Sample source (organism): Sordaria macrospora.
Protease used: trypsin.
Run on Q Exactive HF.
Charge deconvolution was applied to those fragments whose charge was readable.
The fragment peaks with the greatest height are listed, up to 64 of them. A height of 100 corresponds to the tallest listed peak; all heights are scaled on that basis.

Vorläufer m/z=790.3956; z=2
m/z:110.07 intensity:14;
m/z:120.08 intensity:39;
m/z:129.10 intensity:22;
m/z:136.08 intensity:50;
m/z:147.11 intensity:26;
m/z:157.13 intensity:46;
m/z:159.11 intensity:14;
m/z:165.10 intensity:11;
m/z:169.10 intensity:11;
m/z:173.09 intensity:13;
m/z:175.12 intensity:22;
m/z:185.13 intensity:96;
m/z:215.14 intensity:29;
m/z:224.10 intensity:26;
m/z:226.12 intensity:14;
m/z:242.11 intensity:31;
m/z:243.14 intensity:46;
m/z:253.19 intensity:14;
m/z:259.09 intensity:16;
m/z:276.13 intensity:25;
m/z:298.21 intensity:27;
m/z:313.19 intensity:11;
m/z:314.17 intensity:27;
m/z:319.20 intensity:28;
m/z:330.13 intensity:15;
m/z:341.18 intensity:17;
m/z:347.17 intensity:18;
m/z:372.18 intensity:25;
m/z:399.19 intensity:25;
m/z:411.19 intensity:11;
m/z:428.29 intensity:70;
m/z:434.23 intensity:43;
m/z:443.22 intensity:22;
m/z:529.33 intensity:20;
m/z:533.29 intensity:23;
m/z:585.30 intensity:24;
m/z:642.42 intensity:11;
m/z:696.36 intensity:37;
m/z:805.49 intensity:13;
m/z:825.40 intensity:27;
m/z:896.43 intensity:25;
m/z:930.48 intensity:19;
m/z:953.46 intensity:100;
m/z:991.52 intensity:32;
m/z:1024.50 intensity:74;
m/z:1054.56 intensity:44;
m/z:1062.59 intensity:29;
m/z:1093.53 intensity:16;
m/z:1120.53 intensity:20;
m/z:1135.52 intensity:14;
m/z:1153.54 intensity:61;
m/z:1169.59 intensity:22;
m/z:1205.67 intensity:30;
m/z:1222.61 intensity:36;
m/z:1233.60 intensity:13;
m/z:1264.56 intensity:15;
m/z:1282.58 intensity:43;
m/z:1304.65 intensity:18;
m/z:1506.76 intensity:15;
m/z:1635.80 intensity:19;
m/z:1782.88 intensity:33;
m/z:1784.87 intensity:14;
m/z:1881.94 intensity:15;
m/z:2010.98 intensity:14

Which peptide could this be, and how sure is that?
LALEEAGAEYVDTAK (near certain, 99%)

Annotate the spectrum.
m/z 129.10: y1-H2O
m/z 136.08: imm. Y
m/z 147.11: y1
m/z 157.13: a2
m/z 173.09: internal-TA
m/z 185.13: b2
m/z 215.14: internal-LE-CO
m/z 243.14: internal-LE
m/z 298.21: b3
m/z 314.17: internal-ALE
m/z 319.20: y3
m/z 330.13: internal-EEA
m/z 372.18: internal-LEE
m/z 434.23: y4
m/z 443.22: internal-ALEE
m/z 533.29: y5
m/z 696.36: y6
m/z 825.40: y7
m/z 896.43: y8
m/z 953.46: y9
m/z 1024.50: y10
m/z 1135.52: y11-H2O
m/z 1153.54: y11
m/z 1264.56: y12-H2O
m/z 1282.58: y12

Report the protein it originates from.
Glutathione S-transferase (SMACR_12864, A0A8S8ZIX0), residues 104 to 118.

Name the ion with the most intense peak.
The identity of the m/z 953.46 peak is y9: the last 9 residues (GAEYVDTAK), charge 1+.

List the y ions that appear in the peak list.
y1, y3, y4, y5, y6, y7, y8, y9, y10, y11 and y12.

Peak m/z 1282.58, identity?
m/z 1282.58 is assigned as y12, that is, the last 12 residues (EEAGAEYVDTAK), charge 1+.